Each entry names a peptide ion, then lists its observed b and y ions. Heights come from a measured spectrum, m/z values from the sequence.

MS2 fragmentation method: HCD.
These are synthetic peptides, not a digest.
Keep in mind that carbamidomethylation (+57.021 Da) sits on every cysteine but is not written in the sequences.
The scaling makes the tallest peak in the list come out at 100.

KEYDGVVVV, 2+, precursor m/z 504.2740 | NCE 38
118.09 59 y1
217.15 57 y2
258.14 18 b2
421.21 15 b3
536.24 34 b4
593.26 21 b5
692.33 100 b6
791.39 55 b7

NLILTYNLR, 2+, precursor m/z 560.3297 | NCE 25
175.12 3 y1
228.13 52 b2
341.22 51 b3
402.25 4 y3
446.77 3 y7²⁺
454.30 5 b4
555.35 1 b5
565.31 14 y4
666.36 42 y5
779.44 100 y6
892.53 57 y7

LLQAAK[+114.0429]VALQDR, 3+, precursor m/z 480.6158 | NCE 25
175.12 8 y1
227.18 46 b2
266.15 5 y4²⁺
290.15 10 y2
301.67 4 y5²⁺
351.20 1 y6²⁺
355.23 16 b3
418.20 40 y3
426.27 8 b4
455.28 4 b8²⁺
472.27 24 y7²⁺
497.31 10 b5
507.79 21 y8²⁺
531.29 69 y4
543.31 42 y9²⁺
602.33 100 y5
607.34 62 y10²⁺
663.88 35 y11²⁺
701.39 49 y6
739.45 7 b6
838.51 4 b7
909.55 4 b8
943.53 5 y7
1014.57 7 y8
1085.61 4 y9

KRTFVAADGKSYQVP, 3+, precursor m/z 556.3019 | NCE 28
116.07 79 y1
215.14 10 y2
316.70 2 b5²⁺
352.22 3 b6²⁺
387.73 5 b7²⁺
445.25 4 b8²⁺
537.81 2 b10²⁺
581.32 1 b11²⁺
632.39 5 b5
662.85 4 b12²⁺
703.42 5 b6
726.88 61 b13²⁺
774.46 3 b7
776.42 100 b14²⁺
889.49 6 b8
893.44 2 y8
1074.61 1 b10

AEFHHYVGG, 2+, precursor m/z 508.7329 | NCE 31
133.06 40 y2
201.09 43 b2
232.13 23 y3
311.64 6 b5²⁺
335.16 2 y6²⁺
348.16 1 b3
393.17 100 b6²⁺
395.19 4 y4
408.69 34 y7²⁺
442.71 62 b7²⁺
471.22 18 b8²⁺
473.21 9 y8²⁺
485.21 14 b4
532.25 18 y5
622.27 75 b5
669.31 17 y6
785.34 81 b6
816.38 26 y7
884.40 16 b7
945.42 3 y8

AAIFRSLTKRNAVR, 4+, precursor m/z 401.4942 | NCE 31
143.08 5 b2
175.12 6 y1
400.91 1 y10³⁺
422.76 3 y7²⁺
449.94 34 y11³⁺
459.27 2 y4
487.63 100 y12³⁺
511.31 76 y13³⁺
522.82 3 y9²⁺

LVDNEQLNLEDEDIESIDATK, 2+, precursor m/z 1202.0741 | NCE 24
147.11 11 y1
213.16 11 b2
248.16 22 y2
319.20 31 y3
328.19 8 b3
434.22 100 y4
442.23 15 b4
547.31 19 y5
571.27 42 b5
634.34 70 y6
699.33 47 b6
763.38 59 y7
812.41 46 b7
876.47 23 y8
916.94 5 y16²⁺
926.46 26 b8
981.46 3 y17²⁺
991.49 31 y9
1038.48 11 y18²⁺
1039.54 35 b9
1096.00 10 y19²⁺
1120.54 26 y10
1145.53 2 y20²⁺
1168.58 18 b10
1235.56 68 y11
1283.61 7 b11
1364.61 97 y12
1412.65 5 b12
1477.69 50 y13
1527.68 8 b13
1591.73 88 y14
1640.77 7 b14
1704.82 43 y15
1769.81 5 b15
1832.88 15 y16
1961.92 3 y17
1969.92 3 b17

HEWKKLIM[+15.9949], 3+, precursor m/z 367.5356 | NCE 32
166.05 47 y1
267.11 100 b2
279.14 9 y2
355.19 20 b5²⁺
411.73 30 b6²⁺
453.19 25 b3
468.28 11 b7²⁺
520.32 7 y4
581.28 7 b4
648.41 3 y5
709.38 4 b5
822.46 5 b6

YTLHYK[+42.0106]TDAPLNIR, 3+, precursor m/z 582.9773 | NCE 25
175.12 2 y1
265.12 6 b2
288.20 2 y2
306.70 63 y5²⁺
342.21 7 y6²⁺
402.25 10 y3
424.72 8 b6²⁺
475.24 6 b7²⁺
515.26 4 b4
515.33 15 y4
532.76 33 b8²⁺
568.27 12 b9²⁺
612.38 100 y5
616.80 2 b10²⁺
678.32 4 b5
683.42 17 y6
685.36 6 y11²⁺
741.91 10 y12²⁺
792.43 8 y13²⁺
798.45 13 y7
848.43 9 b6
899.49 8 y8
949.48 4 b7
1064.50 13 b8
1135.54 16 b9
1232.66 1 y10

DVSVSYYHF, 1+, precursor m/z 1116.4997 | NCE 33
215.10 10 b2
302.13 14 b3
303.15 100 y2
401.20 5 b4
466.21 24 y3
488.24 10 b5
629.27 7 y4
651.30 4 b6
716.30 12 y5
814.36 2 b7
815.37 2 y6
902.40 4 y7
951.42 5 b8
1001.47 2 y8

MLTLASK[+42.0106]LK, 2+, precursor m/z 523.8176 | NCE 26
147.11 2 y1
245.13 33 b2
260.20 2 y2
346.18 14 b3
351.23 2 y6²⁺
401.76 5 y7²⁺
430.30 3 y3
458.30 2 y8²⁺
459.26 1 b4
517.33 17 y4
530.30 1 b5
588.37 44 y5
701.46 29 y6
802.50 100 y7
915.59 13 y8

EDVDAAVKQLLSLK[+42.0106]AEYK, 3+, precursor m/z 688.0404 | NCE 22
245.08 6 b2
310.18 8 y2
397.23 6 y6²⁺
440.74 18 y7²⁺
497.28 7 y8²⁺
510.26 14 y4
535.28 7 b10²⁺
591.82 4 b11²⁺
635.34 6 b12²⁺
680.36 24 y5
681.90 23 y11²⁺
700.31 5 b7
731.44 24 y12²⁺
766.96 32 y13²⁺
776.93 5 b14²⁺
793.45 22 y6
802.47 26 y14²⁺
812.45 5 b15²⁺
859.99 56 y15²⁺
876.97 7 b16²⁺
880.48 100 y7
909.52 29 y16²⁺
967.04 6 y17²⁺
993.56 16 y8
1069.55 15 b10
1382.75 5 b13

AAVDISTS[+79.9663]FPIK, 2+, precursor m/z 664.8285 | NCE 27
143.08 45 b2
147.11 18 y1
242.15 29 b3
260.20 7 y2
357.18 79 b4
357.25 44 y3
470.26 24 b5
486.74 8 y8²⁺
504.32 18 y4
544.26 2 y9²⁺
557.29 8 b6
593.79 12 y10²⁺
671.32 13 y5
772.36 13 y6
859.40 100 y7
972.48 48 y8
1087.51 83 y9
1186.58 14 y10

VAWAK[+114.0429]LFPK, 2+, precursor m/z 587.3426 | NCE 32
147.11 31 y1
171.11 36 b2
244.17 79 y2
357.19 14 b3
391.23 38 y3
392.23 6 b6²⁺
428.23 8 b4
502.29 67 y7²⁺
504.32 25 y4
537.81 10 y8²⁺
746.46 57 y5
817.49 100 y6
930.52 11 b7
1003.57 91 y7
1074.61 37 y8